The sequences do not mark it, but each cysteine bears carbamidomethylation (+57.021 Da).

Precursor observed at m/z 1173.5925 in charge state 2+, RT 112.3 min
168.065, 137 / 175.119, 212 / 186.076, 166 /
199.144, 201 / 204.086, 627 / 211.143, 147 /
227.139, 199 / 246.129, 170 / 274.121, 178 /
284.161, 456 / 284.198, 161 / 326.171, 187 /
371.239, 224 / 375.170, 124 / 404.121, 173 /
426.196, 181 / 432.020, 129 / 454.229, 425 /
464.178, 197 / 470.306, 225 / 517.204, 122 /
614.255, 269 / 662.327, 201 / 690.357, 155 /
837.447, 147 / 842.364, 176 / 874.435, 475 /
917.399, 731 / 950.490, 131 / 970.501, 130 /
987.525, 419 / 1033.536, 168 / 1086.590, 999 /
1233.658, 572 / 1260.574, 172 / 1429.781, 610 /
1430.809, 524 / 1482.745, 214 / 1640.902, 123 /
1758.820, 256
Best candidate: [+26.0157]-SLGLPENHIVFPVPIDQCIDG - 0.40
Precursor neutral mass: 2345.170 Da
Annotated peaks: a2 = 199.144, LP internal = 211.143, b2 = 227.139, CI-CO internal = 246.129, CI internal = 274.121, b3 = 284.161, LGL internal = 284.198, PID internal = 326.171, DQC internal = 404.121, LPEN internal = 454.229, y4 = 464.178, IDQC internal = 517.204, PIDQC internal = 614.255, PENHIV internal = 690.357, b8 = 874.435, y8 = 917.399, b9-NH3 = 970.501, b9 = 987.525, b10 = 1086.590, b11 = 1233.658, y11 = 1260.574, b13 = 1429.781

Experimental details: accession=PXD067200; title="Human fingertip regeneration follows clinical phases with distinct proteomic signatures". Species sampled: Homo sapiens. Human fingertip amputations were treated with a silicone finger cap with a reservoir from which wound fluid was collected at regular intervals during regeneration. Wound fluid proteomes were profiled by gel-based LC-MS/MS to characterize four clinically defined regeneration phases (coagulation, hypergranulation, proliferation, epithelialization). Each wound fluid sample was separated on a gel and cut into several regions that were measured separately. The sample: material: wound fluid; clinical group: fingertip amputation wound; treatment: silicone finger cap. The digestion used trypsin. The peptides were measured on Q Exactive HF.